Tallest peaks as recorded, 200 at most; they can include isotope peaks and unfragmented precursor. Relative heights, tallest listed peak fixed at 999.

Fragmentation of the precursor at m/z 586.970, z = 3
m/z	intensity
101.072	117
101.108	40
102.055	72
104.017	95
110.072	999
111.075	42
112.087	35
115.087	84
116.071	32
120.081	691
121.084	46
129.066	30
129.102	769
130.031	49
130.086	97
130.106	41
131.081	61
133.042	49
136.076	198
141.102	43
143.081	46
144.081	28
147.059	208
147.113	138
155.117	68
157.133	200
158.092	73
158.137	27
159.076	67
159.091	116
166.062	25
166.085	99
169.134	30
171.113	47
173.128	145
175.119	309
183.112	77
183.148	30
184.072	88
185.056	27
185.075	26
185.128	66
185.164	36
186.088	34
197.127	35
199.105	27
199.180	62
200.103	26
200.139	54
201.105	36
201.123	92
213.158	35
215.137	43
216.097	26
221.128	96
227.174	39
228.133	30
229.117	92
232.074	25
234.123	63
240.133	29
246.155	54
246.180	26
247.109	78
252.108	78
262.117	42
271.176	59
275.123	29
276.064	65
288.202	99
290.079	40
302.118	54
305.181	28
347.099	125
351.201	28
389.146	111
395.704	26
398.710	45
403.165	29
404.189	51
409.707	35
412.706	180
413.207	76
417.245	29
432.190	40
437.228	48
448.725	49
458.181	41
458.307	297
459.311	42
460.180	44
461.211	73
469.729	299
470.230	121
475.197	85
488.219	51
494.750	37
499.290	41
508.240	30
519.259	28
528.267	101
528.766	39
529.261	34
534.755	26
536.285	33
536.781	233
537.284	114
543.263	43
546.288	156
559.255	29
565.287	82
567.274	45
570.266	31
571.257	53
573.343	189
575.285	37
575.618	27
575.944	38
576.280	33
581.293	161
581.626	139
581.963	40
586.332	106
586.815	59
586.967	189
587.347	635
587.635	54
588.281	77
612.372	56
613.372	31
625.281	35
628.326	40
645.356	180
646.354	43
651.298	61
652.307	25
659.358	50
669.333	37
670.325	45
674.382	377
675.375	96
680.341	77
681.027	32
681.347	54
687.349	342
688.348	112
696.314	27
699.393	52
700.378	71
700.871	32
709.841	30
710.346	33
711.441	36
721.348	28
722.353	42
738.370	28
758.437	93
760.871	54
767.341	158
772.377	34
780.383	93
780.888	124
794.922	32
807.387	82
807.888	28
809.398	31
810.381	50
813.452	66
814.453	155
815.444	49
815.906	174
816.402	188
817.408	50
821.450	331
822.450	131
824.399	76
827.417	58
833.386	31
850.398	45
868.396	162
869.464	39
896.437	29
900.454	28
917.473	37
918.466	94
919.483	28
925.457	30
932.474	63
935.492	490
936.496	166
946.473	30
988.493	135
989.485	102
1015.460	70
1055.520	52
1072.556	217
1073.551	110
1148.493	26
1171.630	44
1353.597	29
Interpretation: KAC(+57.02)DLVHNFTDAVIR
Estimated confidence: 0.99
Elemental formula: C76H123N23O23S
Calculated monoisotopic mass: 1757.8883 Da
Bonds covered: 12 of 14
Neutral mass: 1757.888 Da
Stretches of unproven order: T10-D11, A12-V13
Assigned peaks: 101.108 -> a1, 110.072 -> H immonium, 111.075 -> H immonium 13C, 112.087 -> R-17 immonium, 120.081 -> F immonium, 121.084 -> F immonium 13C, 133.042 -> C(cam) immonium, 158.092 -> y1-17, 171.113 -> internal-AV, 175.119 -> y1, 183.112 -> b2-17, 185.164 -> internal-LV-28, 200.139 -> b2, 201.123 -> internal-DL-28, 213.158 -> internal-LV, 229.117 -> internal-DL, 232.074 -> internal-AC(+57.02), 234.123 -> internal-NF-28, 252.108 -> internal-HN, 262.117 -> internal-NF, 271.176 -> y2-17, 276.064 -> internal-C(+57.02)D, 288.202 -> y2, 347.099 -> internal-AC(+57.02)D, 389.146 -> internal-C(+57.02)DL, 404.189 -> b7-17^2, 412.706 -> b7^2, 413.207 -> b7^2 13C, 458.307 -> y4, 459.311 -> y4 13C, 461.211 -> b8-17^2, 469.729 -> b8^2, 470.230 -> b8^2 13C, 475.197 -> b4, 488.219 -> internal-C(+57.02)DLV, 528.267 -> y9-17^2, 528.766 -> y9-17^2 13C, 534.755 -> b9-17^2, 536.781 -> y9^2, 537.284 -> y9^2 13C, 543.263 -> b9^2, 570.266 -> b5-18, 571.257 -> b5-17, 581.293 -> precursor-17^3, 581.626 -> precursor-17^3 13C, 581.963 -> precursor-17^3 13C2, 586.967 -> precursor^3, 651.298 -> b11^2, 659.358 -> a6, 669.333 -> b6-18, 670.325 -> b6-17, 674.382 -> y6, 687.349 -> b6, 688.348 -> b6 13C, 700.378 -> y12^2, 780.383 -> y13^2, 780.888 -> y13^2 13C, 807.387 -> b7-17, 815.906 -> y14^2, 816.402 -> y14^2 13C, 821.450 -> y7, 822.450 -> y7 13C, 824.399 -> b7, 917.473 -> y8-18, 918.466 -> y8-17, 935.492 -> y8, 936.496 -> y8 13C, 1055.520 -> y9-17, 1072.556 -> y9, 1073.551 -> y9 13C, 1171.630 -> y10

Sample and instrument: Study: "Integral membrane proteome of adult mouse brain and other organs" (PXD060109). Sample origin: Mus musculus. Experimental condition: genotype: wild type; material: intestine; extract: integral membrane fraction (carbonate-extracted); time: adult. The protein sample was treated with trypsin for digestion.